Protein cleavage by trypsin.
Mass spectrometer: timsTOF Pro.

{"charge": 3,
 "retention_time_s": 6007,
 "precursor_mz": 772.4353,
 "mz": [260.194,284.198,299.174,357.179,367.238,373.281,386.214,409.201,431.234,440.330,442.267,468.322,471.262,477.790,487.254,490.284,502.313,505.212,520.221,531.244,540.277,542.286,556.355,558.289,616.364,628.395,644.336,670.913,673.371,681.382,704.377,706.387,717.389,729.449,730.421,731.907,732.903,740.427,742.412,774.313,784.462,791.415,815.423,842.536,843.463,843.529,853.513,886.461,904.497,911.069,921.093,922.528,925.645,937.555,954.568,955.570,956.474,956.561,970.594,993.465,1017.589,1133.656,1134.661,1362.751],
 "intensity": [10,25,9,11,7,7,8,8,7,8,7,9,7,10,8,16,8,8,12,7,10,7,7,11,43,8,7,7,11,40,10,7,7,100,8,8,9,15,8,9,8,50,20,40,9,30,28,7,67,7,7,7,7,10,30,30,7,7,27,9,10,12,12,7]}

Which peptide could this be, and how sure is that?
{"LGLIAGGTGITPMYQILNEILK": "firm, 99%"}

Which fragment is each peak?
260.194 y2, 373.281 y3, 616.364 y5, 729.449 y6, 842.536 y7, 970.594 y8, 1133.656 y9, 681.382 y11(2+), 731.907 y12(2+), 284.198 b3, 468.322 b5, 740.427 b9, 853.513 b10, 954.568 b11, 299.174 internal-IAGG, 357.179 internal-LNE, 520.221 internal-PMYQ, 955.570 b11 M+1, 1134.661 y9 M+1

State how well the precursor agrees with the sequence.
The mass error is -5.6 ppm, as the calculated m/z is 772.4396.

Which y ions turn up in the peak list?
y2, y3, y5, y6, y7, y8, y9, y11 and y12.

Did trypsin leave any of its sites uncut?
Zero missed sites.

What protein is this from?
NADH-cytochrome b5 reductase (BJG266_LOCUS26308, A0A814FMN7, Adineta steineri), residues 176 to 197 (other genes whose proteins hold it: 4).